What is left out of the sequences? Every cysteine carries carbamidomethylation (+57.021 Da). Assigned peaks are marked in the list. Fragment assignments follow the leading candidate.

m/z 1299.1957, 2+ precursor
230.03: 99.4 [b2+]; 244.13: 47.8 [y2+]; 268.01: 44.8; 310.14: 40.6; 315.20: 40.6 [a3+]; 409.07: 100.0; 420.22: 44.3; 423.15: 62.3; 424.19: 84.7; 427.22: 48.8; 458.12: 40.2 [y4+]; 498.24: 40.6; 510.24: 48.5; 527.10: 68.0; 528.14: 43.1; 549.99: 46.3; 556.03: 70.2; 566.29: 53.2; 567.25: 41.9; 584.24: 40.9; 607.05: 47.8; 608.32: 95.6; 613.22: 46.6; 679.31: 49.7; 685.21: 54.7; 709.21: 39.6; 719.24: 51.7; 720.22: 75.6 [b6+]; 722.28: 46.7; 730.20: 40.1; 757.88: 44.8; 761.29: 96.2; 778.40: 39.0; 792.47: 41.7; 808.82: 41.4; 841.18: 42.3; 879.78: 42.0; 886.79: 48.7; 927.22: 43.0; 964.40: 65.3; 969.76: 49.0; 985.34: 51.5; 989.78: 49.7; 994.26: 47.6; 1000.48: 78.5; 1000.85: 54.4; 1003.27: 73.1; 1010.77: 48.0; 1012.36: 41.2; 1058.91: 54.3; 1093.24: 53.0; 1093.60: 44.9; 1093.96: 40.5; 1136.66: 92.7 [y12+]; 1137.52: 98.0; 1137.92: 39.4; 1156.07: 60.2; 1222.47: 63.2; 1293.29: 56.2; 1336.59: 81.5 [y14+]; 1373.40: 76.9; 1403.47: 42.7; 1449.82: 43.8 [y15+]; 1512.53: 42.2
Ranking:
  DNLETFNQEGITVPVILGGAALTPK (high, 90%)
Formula: C116H189N29O38 | Calculated mass: 2596.3748 Da | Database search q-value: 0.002

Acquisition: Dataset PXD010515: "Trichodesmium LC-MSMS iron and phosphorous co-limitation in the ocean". Organism: Trichodesmium erythraeum IMS101. Sample conditions: strain: IMS101. Digestion: trypsin. Instrument = Orbitrap Fusion. MS2 resolution: low (0.5 m/z tolerance).